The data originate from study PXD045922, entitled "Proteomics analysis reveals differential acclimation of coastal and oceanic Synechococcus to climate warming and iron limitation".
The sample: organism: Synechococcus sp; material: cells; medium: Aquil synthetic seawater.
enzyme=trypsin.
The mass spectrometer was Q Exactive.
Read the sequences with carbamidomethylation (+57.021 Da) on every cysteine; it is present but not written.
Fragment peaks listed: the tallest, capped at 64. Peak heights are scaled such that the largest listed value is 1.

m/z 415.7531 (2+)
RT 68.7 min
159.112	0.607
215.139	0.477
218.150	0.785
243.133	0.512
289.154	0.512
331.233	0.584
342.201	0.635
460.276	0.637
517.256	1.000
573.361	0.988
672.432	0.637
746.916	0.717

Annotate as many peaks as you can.
218.150 y2 +AK; 331.233 y3 +L; 460.276 y4 +E; 573.361 y5 +I; 672.432 y6 +V; 215.139 internal IE-CO; 243.133 internal IE; 342.201 internal VIE

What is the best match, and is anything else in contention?
ASVIELAK, 99%

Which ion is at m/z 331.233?
The identity of the m/z 331.233 peak is y3: the last 3 residues (LAK), charge 1+.

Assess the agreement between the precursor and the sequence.
From the calculated m/z, 415.7527, an error of +0.9 ppm follows.

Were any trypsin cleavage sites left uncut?
No missed sites.